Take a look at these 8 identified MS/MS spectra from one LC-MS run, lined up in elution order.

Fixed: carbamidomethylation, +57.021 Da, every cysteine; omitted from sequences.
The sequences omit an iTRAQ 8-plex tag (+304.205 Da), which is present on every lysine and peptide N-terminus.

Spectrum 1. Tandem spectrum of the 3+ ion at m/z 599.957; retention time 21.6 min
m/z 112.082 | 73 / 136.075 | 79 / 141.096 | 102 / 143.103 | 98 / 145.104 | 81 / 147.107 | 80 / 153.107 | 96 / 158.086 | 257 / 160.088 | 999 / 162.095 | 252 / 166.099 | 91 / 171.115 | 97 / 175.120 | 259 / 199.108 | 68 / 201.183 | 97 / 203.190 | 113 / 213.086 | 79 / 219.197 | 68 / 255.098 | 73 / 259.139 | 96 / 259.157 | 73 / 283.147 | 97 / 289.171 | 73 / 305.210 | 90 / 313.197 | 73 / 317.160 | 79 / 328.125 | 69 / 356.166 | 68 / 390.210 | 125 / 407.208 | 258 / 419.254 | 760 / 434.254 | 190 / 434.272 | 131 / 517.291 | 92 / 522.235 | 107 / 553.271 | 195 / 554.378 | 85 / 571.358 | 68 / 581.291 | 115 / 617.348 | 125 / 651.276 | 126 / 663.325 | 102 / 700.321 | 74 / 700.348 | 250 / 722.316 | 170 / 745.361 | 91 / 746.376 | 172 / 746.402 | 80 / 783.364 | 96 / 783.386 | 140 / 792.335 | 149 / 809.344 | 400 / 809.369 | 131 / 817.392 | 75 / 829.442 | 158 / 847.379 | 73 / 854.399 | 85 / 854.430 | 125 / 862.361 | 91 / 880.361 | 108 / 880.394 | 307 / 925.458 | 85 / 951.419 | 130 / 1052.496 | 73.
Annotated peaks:
y(1) +R	175.120
y(3) +MT	407.208
y(4) +D	522.235
y(5) +E	651.276
y(6) +A	722.316
y(7) +S	809.344
y(8) +A	880.394
y(9) +A	951.419
b(1) +N	419.254
b(3) +PT	617.348
b(4) +E	746.402
y(2)-NH3	259.139
y(8)-H2O	862.361
b(5)-H2O	829.442
tag ion	305.210
Candidates:
* NPTETAASAEDMTR | near certain, 99%
Residues whose order the peaks leave open: P2-T3, M12-T13

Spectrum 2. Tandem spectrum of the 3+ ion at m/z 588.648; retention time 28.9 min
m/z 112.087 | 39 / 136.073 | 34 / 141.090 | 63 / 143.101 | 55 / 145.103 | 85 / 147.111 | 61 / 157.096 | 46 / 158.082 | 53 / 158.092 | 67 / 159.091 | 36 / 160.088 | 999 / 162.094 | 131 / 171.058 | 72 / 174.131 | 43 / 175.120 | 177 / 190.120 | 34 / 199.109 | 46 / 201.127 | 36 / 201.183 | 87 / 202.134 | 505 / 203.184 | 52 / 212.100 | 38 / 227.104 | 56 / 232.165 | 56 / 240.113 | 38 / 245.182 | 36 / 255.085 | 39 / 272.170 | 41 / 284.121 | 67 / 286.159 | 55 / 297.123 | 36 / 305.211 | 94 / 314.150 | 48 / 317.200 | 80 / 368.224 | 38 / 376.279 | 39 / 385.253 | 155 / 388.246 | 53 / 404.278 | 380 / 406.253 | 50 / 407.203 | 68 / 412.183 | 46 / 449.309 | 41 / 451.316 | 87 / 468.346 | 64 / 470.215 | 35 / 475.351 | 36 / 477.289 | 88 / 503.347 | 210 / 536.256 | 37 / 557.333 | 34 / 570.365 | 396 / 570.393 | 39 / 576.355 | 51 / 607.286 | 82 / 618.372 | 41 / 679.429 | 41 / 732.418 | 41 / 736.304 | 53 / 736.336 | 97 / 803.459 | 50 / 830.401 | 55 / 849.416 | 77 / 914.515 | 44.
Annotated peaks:
y(1) +R	175.120
y(3) +PL	385.253
y(7)	830.401
b(1) +T	406.253
b(2) +A	477.289
b(3) +V	576.355
y(1)-NH3	158.092
y(3)-NH3	368.224
b(6)-H2O	803.459
a(2)	449.309
imm. R-NH3	112.087
tag ion	305.211
Candidates:
* TAVTGSLSENDPLR | very likely, 90%
From protein: Neuroguidin (Ngdn, Q9DB96); Residues whose order the peaks leave open: T4-L7, S8-D11, P12-L13

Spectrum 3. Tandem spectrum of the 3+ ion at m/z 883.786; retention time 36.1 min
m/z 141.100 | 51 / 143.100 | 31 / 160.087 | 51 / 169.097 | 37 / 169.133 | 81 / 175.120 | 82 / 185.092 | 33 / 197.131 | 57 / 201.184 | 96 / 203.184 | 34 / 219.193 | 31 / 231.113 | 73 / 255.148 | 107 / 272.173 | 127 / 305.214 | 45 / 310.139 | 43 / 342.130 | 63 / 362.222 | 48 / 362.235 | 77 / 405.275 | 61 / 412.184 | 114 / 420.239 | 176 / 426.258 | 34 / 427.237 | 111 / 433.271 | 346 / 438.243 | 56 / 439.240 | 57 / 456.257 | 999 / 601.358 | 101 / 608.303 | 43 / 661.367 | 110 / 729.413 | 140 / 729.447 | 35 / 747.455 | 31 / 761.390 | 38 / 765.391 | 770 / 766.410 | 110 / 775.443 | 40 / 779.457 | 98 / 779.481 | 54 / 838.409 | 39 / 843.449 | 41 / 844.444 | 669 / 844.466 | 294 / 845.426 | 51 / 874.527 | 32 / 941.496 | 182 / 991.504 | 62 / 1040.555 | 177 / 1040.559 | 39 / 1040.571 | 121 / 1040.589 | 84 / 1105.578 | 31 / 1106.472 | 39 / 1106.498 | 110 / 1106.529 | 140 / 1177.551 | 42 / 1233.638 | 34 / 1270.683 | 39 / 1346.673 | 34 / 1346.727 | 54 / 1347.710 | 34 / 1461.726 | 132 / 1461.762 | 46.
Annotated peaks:
y(1) +R	175.120
y(2) +P	272.173
y(4) +PS	456.257
y(7) +PPD	765.391
y(10) +PED	1106.498
y(11) +A	1177.551
b(1) +G	362.235
b(2) +A	433.271
b(4) +PA	601.358
b(5) +Q	729.413
b(6) +D	844.444
b(7) +P	941.496
b(8) +V	1040.571
y(2)-NH3	255.148
y(4)-H2O	438.243
b(10)-H2O	1270.683
a(2)	405.275
internal-AP	169.097
internal-PS	185.092
internal-DPP	310.139
internal-PED	342.130
internal-PAQD	412.184
internal-PAQDPV	608.303
tag ion	305.214
Candidates:
* GAPAQDPVFTALAPEDPPDPSPR | near certain, 99%
From protein: UPF0449 protein C19orf25 homolog (Q9D7E4); Residues whose order the peaks leave open: P3-A4, F9-L12, P14-D16, P17-D19, P20-S21

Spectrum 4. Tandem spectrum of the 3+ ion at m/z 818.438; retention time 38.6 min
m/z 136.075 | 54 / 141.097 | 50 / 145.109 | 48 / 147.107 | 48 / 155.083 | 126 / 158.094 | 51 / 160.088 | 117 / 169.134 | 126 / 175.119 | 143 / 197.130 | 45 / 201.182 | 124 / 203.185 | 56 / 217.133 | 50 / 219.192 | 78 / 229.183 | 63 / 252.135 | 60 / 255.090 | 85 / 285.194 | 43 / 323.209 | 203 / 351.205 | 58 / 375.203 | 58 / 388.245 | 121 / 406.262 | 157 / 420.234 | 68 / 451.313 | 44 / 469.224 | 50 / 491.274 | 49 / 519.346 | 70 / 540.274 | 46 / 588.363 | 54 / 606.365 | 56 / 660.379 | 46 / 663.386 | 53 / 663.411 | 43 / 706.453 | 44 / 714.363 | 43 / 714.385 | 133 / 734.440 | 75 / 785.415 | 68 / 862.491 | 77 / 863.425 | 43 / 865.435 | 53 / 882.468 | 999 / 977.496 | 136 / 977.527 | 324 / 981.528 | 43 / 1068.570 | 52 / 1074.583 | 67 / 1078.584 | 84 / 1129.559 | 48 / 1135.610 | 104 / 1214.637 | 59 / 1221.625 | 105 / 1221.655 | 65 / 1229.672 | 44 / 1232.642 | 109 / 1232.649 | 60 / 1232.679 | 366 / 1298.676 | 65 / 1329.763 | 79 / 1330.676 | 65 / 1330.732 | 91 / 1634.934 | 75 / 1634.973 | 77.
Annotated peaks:
y(1) +R	175.119
y(3) +EA	375.203
y(6) +PLE	714.385
y(7) +A	785.415
y(8) +P	882.468
y(9) +V	981.528
y(9)^2	491.274
y(10) +P	1078.584
y(11) +G	1135.610
y(12) +P	1232.649
b(1) +T	406.262
b(2) +L	519.346
b(3) +S	606.365
b(4) +G	663.386
b(5) +A	734.440
b(6) +Q	862.491
b(7) +D	977.527
b(8) +P	1074.583
b(9) +F	1221.655
y(1)-NH3	158.094
y(8)-NH3	865.435
y(12)-H2O	1214.637
b(3)-H2O	588.363
internal-PG	155.083
internal-PV-CO	169.134
internal-PV	197.130
internal-PGP	252.135
internal-PGPV	351.205
Candidates:
* TLSGAQDPFPGPVPAPLEEAR | near certain, 99%
From protein: WD repeat-containing protein 46 (Wdr46, Q9Z0H1); Residues whose order the peaks leave open: P16-E18, E19-A20

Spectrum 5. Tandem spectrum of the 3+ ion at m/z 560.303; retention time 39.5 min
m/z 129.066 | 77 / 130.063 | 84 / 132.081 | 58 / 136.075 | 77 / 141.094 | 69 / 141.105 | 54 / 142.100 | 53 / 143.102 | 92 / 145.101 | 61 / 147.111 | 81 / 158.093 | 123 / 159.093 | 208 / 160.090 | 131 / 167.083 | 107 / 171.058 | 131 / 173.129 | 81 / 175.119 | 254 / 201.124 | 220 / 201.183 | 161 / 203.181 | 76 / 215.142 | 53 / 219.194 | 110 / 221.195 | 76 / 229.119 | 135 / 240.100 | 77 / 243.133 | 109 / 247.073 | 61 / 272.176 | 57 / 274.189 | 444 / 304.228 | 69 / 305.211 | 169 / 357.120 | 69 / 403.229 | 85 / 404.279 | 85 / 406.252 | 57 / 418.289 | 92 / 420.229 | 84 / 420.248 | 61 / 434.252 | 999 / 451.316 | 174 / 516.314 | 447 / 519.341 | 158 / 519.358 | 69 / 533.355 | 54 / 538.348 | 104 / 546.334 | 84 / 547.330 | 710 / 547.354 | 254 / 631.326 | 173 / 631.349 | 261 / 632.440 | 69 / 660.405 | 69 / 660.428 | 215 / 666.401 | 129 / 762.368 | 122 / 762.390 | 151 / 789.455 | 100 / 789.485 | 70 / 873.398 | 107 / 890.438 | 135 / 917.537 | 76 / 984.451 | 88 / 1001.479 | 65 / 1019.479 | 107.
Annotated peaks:
y(1) +R	175.119
y(2) +V	274.189
y(3) +E	403.229
y(4) +L	516.314
y(5) +D	631.349
y(6) +M	762.390
y(7) +Q	890.438
y(8) +E	1019.479
b(1) +E	434.252
b(2) +L	547.330
b(3) +L	660.428
b(4) +E	789.455
b(5) +Q	917.537
y(1)-NH3	158.093
y(7)-NH3	873.398
y(8)-H2O	1001.479
a(2)	519.341
a(3)	632.440
internal-DL-CO	201.124
internal-DL	229.119
internal-LE	243.133
internal-MD	247.073
tag ion	305.211
Candidates:
* ELLEQMDLEVR | near certain, 99%
Residues whose order the peaks leave open: none

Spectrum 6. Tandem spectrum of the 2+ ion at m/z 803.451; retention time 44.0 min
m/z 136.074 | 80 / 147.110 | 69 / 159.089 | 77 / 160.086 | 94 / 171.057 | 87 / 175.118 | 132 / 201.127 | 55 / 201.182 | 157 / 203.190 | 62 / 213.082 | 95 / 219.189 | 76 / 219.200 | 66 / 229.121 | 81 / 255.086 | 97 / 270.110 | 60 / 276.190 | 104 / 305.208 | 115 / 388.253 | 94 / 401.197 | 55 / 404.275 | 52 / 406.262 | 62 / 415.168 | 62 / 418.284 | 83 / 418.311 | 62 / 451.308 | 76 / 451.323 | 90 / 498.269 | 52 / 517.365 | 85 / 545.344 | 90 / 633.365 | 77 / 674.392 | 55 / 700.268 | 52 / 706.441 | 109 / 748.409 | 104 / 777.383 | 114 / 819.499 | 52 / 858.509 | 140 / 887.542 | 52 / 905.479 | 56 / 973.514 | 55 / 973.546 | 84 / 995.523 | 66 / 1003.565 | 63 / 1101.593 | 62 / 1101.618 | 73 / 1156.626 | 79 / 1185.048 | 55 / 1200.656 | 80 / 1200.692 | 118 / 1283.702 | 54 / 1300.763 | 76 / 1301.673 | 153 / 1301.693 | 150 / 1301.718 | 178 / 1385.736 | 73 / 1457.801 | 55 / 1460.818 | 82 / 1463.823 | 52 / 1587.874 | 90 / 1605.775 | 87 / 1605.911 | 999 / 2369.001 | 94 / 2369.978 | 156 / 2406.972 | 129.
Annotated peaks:
y(1) +R	175.118
y(5)	545.344
y(6) +E	674.392
y(8) +AL	858.509
y(9) +D	973.546
y(10) +Q	1101.593
y(11) +V	1200.656
b(1) +T	406.262
b(4) +VQD	748.409
p	1605.911
Candidates:
* TVQDALESLVAR | very likely, 90%
From protein: Ubiquitin carboxyl-terminal hydrolase 10 (Usp10, P52479); Residues whose order the peaks leave open: A5-L6, S8-A11

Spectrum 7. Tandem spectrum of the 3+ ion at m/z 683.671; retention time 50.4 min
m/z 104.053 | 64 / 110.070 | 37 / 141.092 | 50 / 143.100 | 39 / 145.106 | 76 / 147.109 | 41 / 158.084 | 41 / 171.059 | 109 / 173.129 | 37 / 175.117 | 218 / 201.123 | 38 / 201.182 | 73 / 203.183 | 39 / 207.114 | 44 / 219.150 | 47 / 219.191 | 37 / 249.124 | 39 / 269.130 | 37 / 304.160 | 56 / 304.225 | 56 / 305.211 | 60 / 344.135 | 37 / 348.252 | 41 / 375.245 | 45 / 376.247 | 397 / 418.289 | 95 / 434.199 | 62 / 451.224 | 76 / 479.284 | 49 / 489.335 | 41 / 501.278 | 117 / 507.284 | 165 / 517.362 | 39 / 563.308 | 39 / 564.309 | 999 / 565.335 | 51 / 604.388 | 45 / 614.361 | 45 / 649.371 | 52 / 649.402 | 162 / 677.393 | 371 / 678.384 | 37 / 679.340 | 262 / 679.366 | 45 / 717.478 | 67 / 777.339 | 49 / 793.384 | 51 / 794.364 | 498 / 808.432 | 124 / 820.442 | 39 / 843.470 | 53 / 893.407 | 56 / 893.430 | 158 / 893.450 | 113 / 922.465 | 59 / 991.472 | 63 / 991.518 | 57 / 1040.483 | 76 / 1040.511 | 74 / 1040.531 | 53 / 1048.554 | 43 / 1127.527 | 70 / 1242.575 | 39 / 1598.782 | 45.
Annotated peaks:
y(4)	451.224
y(7) +LND	793.384
b(1) +A	376.247
b(2) +I	489.335
b(5) +SDE	820.442
b(7) +LD	1048.554
b(12)	1598.782
y(2)-H2O	201.123
a(1)	348.252
imm. M	104.053
imm. H	110.070
tag ion	305.211
Candidates:
* AISDELDHALNDMTSI | very likely, 90%
From protein: Tropomyosin alpha-3 chain (Tpm3, P21107); Residues whose order the peaks leave open: S3-E5, L6-D7, H8-A9, L10-D12, M13-I16

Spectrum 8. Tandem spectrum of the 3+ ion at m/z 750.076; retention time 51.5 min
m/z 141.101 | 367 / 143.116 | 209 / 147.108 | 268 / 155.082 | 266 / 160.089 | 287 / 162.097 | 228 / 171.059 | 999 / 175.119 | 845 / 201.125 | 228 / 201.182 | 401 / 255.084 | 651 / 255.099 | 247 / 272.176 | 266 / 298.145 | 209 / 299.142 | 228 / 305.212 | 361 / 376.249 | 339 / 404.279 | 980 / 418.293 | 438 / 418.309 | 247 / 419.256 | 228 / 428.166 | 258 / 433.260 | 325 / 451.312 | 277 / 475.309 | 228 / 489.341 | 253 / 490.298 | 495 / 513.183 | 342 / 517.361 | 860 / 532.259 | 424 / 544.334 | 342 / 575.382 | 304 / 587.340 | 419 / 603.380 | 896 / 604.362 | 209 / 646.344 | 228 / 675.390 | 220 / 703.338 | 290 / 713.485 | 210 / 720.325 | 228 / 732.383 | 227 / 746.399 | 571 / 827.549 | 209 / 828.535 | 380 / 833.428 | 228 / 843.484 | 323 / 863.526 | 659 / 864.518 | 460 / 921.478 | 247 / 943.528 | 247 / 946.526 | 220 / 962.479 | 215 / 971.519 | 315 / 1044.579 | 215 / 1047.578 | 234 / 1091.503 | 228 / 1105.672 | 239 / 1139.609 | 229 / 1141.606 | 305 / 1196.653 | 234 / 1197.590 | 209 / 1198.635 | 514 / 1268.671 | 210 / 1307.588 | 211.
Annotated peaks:
y(1) +R	175.119
y(7)	833.428
y(8) +L	946.526
b(1) +L	418.293
b(2) +G	475.309
b(3) +Q	603.380
b(7)	1047.578
y(6)-NH3	703.338
a(3)	575.382
tag ion	305.212
Candidates:
* LGQQSTQLAALISELESR | very likely, 90%
From protein: E3 ubiquitin-protein ligase TRIM11 (Trim11, Q99PQ2); Residues whose order the peaks leave open: Q4-Q7, L8-A10, I12-S17

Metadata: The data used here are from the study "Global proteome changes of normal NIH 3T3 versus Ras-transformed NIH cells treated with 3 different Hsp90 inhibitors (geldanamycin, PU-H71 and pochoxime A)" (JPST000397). Material from Mus musculus was analysed. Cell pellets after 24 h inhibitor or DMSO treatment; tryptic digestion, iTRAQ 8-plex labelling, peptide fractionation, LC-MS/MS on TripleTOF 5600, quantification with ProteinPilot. The sample: material: cultured fibroblast cells; time: 24 h treatment; medium: DMEM with 10% fetal bovine serum; mixed in run: normal NIH-3T3 and Ras-transformed NIH-3T3 cells treated with vehicle (DMSO), geldanamycin, PU-H71 or pochoxime A. Proteins were cut into peptides with trypsin. Source instrument: TripleTOF 5600.